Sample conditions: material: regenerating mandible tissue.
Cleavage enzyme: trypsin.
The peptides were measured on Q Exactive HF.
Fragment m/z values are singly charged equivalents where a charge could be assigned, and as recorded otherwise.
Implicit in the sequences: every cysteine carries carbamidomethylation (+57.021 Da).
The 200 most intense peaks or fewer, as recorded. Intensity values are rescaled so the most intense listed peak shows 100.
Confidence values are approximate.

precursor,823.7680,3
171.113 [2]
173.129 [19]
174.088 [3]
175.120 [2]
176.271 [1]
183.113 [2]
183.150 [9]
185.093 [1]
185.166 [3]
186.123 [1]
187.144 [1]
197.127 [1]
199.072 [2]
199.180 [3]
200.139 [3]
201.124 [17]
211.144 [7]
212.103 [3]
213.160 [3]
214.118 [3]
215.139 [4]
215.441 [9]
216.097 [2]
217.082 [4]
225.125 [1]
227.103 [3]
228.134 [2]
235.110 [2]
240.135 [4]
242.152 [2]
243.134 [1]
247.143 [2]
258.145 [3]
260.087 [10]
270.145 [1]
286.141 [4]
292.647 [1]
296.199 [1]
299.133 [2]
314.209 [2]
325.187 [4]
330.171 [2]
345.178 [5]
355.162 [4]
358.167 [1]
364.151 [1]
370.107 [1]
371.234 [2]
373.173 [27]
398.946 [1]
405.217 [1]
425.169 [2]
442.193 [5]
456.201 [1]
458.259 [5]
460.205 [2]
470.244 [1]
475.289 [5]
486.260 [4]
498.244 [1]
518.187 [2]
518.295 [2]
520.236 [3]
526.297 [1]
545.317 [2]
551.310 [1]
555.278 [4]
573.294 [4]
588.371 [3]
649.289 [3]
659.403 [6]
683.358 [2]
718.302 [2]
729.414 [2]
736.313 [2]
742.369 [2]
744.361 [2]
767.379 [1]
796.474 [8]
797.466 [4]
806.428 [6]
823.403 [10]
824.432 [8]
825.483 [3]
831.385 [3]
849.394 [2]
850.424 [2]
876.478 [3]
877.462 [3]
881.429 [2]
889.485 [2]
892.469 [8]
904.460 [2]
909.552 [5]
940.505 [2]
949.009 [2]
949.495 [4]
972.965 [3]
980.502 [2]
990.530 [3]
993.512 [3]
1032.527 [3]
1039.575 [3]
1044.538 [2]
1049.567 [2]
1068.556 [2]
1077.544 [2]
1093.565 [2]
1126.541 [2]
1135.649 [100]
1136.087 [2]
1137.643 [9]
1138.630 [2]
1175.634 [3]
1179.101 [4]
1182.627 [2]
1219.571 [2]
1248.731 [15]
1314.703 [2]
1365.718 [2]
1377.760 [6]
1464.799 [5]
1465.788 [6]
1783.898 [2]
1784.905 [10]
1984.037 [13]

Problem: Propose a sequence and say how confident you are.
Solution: ISGDISLGDFSELPELHALSAGLK (0.99)

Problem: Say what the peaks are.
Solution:
m/z 475.289: y5
m/z 588.371: y6
m/z 659.403: y7
m/z 796.474: y8
m/z 909.552: y9
m/z 1135.649: y11
m/z 1248.731: y12
m/z 1377.760: y13
m/z 1464.799: y14
m/z 806.428: y15(2+)
m/z 1783.898: y17
m/z 892.469: y17(2+)
m/z 949.009: y18(2+)
m/z 1984.037: y19
m/z 201.124: b2
m/z 258.145: b3
m/z 373.173: b4
m/z 486.260: b5
m/z 573.294: b6
m/z 371.234: y4-NH3
m/z 458.259: y5-NH3
m/z 940.505: y18-NH3(2+)
m/z 183.113: b2-H2O
m/z 240.135: b3-H2O
m/z 355.162: b4-H2O
m/z 555.278: b6-H2O
m/z 1032.527: b20-H2O(2+)
m/z 173.129: a2
m/z 345.178: a4
m/z 171.113: internal LG
m/z 183.150: internal LP-CO
m/z 199.072: internal SE-H2O
m/z 211.144: internal LP
m/z 215.139: internal EL-CO
m/z 216.097: internal SAG
m/z 217.082: internal SE
m/z 225.125: internal EL-H2O
m/z 227.103: internal PE
m/z 235.110: internal FS
m/z 242.152: internal AGL
m/z 243.134: internal EL
m/z 260.087: internal SGD
m/z 286.141: internal GDI
m/z 296.199: internal ISL-H2O
m/z 314.209: internal ISL
m/z 364.151: internal FSE

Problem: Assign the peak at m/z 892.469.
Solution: At m/z 892.469: y17(2+), corresponding to the last 17 residues (GDFSELPELHALSAGLK), charge 2+.

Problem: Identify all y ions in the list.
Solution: y5, y6, y7, y8, y9, y11, y12, y13, y14, y15, y17, y18 and y19.

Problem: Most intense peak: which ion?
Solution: m/z 1135.649 is y11: the last 11 residues (PELHALSAGLK), charge 1+.